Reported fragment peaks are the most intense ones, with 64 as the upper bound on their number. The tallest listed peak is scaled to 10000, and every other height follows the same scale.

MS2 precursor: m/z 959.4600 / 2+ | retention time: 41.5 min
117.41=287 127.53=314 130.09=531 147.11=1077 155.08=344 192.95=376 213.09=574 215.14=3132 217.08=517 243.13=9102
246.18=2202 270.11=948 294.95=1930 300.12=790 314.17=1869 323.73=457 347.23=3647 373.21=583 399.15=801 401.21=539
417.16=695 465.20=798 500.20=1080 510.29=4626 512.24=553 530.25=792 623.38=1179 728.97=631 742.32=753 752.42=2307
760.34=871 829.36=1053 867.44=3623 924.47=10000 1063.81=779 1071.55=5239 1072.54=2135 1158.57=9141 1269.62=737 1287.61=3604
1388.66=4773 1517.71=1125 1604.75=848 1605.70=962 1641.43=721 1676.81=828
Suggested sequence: LEASETESFGN(+0.98)EIYTVK
Match probability: 0.99
Modifications: deamidation on N11
Theoretical neutral mass: 1916.8891 Da
Error: +8.5 ppm
Share of listed intensity explained: 84%
Cleavages seen: 15 of 16
Species: Homo sapiens
Stretches of unproven order: L1-E2
Peaks accounted for: 147.11 [y1]; 246.18 [y2]; 347.23 [y3]; 510.29 [y4]; 623.38 [y5]; 752.42 [y6]; 867.44 [y7]; 924.47 [y8]; 1071.55 [y9]; 1158.57 [y10]; 1287.61 [y11]; 1388.66 [y12]; 1517.71 [y13]; 1604.75 [y14]; 243.13 [b2]; 314.17 [b3]; 401.21 [b4]; 530.25 [b5]; 760.34 [b7]; 130.09 [y1-NH3]; 512.24 [b5-H2O]; 742.32 [b7-H2O]; 829.36 [b8-H2O]; 215.14 [a2]; 373.21 [a4]; 217.08 [int. SE]; 417.16 [int. EASE]; 465.20 [int. TESF]

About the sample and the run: Sample origin: Homo sapiens. Cleavage enzyme: trypsin. Fragmentation by HCD.